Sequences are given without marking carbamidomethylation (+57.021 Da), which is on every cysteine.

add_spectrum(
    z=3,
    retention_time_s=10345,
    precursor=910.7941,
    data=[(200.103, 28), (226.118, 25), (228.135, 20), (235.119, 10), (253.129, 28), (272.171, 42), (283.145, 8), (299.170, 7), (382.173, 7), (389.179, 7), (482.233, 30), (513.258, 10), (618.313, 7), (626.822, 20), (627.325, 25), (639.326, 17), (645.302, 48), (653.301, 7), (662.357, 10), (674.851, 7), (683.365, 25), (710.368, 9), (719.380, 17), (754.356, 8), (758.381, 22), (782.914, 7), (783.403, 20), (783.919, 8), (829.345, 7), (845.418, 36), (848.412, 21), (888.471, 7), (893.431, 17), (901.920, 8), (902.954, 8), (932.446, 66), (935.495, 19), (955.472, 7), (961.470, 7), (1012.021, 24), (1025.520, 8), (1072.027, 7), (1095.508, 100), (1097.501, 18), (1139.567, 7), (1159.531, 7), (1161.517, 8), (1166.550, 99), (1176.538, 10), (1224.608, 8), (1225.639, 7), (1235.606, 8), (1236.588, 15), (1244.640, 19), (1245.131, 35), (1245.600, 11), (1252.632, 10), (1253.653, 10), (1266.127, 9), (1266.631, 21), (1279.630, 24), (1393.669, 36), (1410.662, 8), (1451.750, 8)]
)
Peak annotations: 482.23 is y4 | 645.30 is y5 +Y | 758.38 is y6 +I | 845.42 is y7 +S | 932.45 is y8 +S | 1095.51 is y9 +Y | 1166.55 is y10 +A | 1279.63 is y11 +L | 1393.67 is y12 +N | 1244.64 is y22^2 | 1224.61 is b11 | 1451.75 is b13 +LN | 782.91 is b14^2 +L | 1235.61 is y22-H2O^2 | 226.12 is int QP | 228.14 is int LN | 299.17 is int ALN | 389.18 is int PQY | 639.33 is int PQYLH
Call: (carb)-AQPQYLHGSKALNLAYSSIYGSYR
Est. probability: 80%
Other contenders: AQPQYLHGSK(carb)ALNLAYSSIYGSYR (prob. 5%)
The peaks do not settle the modification site.
Source protein: Cytoplasmic FMR1-interacting protein 1 (CYFIP1, Q7L576)
Protein positions: 883-906
Taxon: Homo sapiens

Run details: The biological material was derived from Homo sapiens. Experimental condition: strain: LoVo. The experiment used HCD for fragmentation.